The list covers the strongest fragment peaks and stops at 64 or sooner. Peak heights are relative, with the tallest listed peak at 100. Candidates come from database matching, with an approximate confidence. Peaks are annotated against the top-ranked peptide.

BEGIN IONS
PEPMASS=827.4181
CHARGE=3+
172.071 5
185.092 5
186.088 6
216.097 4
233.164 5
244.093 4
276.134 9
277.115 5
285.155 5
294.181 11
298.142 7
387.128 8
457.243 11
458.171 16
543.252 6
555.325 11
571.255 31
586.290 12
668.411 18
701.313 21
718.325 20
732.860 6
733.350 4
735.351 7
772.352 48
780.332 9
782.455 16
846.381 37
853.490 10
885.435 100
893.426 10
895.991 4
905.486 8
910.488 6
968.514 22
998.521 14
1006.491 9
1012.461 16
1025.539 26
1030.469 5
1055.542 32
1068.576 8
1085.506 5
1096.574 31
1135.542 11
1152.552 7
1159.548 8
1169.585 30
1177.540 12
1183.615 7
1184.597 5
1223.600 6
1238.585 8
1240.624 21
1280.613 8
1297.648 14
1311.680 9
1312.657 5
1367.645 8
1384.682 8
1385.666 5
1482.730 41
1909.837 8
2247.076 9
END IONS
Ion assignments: y(2) at 294.181; y(3) at 457.243; y(4) at 586.290; y(5) at 701.313; y(6) at 772.352; y(7) at 885.435; y(8) at 998.521; y(9) at 1055.542; y(10) at 1169.585; y(12) at 1297.648; y(13) at 1384.682; b(5) at 555.325; b(6) at 668.411; b(7) at 782.455; b(8) at 853.490; b(9) at 968.514; b(10) at 1025.539; b(11) at 1096.574; b(12) at 1183.615; b(13) at 1240.624; b(14) at 1311.680; b(16) at 1482.730; y(10)-NH3 at 1152.552; y(12)-NH3 at 1280.613; y(13)-NH3 at 1367.645; b(13)-NH3 at 1223.600; b(16)-H2O^2 at 732.860; b(16)-NH3^2 at 733.350; a(11) at 1068.576; int(NG) at 172.071; int(NA) at 186.088; int(GAS) at 216.097; int(ADG) at 244.093; int(NGI) at 285.155
Top hit: DRLGLLNADGASGANGIIADEYFK, 0.99
Formula: C108H170N30O37; Monoisotopic mass: 2479.2343 Da; Precursor error: -0.7 ppm; Intensity explained: 66%; Backbone bonds with an ion: 18 of 23; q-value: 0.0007; Protein match: Carboxylic ester hydrolase (ces2a, Q08BF1); Position in protein: 371-394; Neutral mass: 2479.232 Da

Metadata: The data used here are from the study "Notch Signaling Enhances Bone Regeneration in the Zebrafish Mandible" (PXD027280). In terms of species, the sample is from Danio rerio. Recorded for this sample: material: regenerating mandible tissue. Cleavage enzyme: trypsin. The mass spectrometer was Q Exactive HF. The software merged each recognised isotope cluster into one peak at charge 1.